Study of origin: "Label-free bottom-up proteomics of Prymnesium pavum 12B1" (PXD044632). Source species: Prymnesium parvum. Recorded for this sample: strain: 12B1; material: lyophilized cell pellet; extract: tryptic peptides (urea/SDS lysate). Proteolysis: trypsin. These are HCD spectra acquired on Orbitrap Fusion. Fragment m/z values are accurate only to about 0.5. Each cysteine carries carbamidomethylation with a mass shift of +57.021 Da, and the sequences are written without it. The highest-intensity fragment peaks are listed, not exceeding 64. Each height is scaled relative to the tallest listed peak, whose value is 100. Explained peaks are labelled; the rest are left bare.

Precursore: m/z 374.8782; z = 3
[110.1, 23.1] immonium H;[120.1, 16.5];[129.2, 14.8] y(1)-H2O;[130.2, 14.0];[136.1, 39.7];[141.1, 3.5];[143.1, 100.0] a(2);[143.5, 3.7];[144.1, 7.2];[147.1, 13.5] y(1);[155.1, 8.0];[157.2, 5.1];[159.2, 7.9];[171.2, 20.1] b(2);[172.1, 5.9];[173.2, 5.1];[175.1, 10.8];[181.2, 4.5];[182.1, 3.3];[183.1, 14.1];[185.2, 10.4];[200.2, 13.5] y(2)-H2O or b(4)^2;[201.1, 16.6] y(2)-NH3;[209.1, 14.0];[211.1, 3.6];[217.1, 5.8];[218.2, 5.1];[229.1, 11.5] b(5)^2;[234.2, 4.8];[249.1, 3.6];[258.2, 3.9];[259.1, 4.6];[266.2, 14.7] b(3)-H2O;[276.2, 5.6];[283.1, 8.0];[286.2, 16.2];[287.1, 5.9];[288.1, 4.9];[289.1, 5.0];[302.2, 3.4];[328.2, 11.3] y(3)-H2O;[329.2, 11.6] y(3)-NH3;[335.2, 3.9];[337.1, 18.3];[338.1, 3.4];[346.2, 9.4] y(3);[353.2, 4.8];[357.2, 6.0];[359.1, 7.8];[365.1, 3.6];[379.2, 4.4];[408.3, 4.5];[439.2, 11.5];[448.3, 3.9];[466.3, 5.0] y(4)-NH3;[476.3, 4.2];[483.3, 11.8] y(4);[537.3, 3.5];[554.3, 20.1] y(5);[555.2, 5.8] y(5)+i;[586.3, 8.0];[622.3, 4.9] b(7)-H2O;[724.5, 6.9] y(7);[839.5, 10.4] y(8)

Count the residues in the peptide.
11 residues in total.

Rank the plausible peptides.
AVLDGIAHQAK [99%]